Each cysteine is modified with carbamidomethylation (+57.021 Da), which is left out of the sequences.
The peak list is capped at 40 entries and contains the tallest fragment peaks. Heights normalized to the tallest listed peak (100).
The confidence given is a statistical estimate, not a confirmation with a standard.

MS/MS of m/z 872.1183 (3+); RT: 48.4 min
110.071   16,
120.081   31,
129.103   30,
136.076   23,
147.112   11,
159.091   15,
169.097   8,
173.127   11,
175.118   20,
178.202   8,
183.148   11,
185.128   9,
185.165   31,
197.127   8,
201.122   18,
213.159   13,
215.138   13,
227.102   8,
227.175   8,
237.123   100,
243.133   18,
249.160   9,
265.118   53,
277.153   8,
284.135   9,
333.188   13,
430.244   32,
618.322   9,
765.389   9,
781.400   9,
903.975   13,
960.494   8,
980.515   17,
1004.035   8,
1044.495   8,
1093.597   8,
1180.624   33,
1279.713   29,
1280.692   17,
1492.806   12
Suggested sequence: TYIETSIGEGANVVSLSKFSTPWK
Chance of being right: 99%
Not ruled out: none in contention
Elemental formula: C119H184N28O38
Calculated mass: 2613.3326 Da
Matched intensity: 75%
Bonds covered: 13 of 23
Precursor neutral mass: 2613.333 Da
Stretches of unproven order: T1-Y2, I3-T5, S6-I7, G8-A11, N12-V13, S17-K18, S20-T21
Matched peaks:
147.112 → y1
333.188 → y2
430.244 → y3
618.322 → y5
765.389 → y6
980.515 → y8
1093.597 → y9
1180.624 → y10
1279.713 → y11
1492.806 → y13
903.975 → y17++
1004.035 → y19++
265.118 → b2
129.103 → y1-H2O
237.123 → a2
173.127 → int SI-CO
201.122 → int SI
215.138 → int IE-CO
243.133 → int IE
249.160 → int YI-CO
277.153 → int YI
284.135 → int PW
120.081 → Imm-F
136.076 → Imm-Y
159.091 → Imm-W

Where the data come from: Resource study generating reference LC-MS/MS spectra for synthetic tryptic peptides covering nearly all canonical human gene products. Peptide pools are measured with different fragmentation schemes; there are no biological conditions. The sample: run type: standard. For these spectra the fragmentation method was HCD. These are synthetic peptides, not a digest.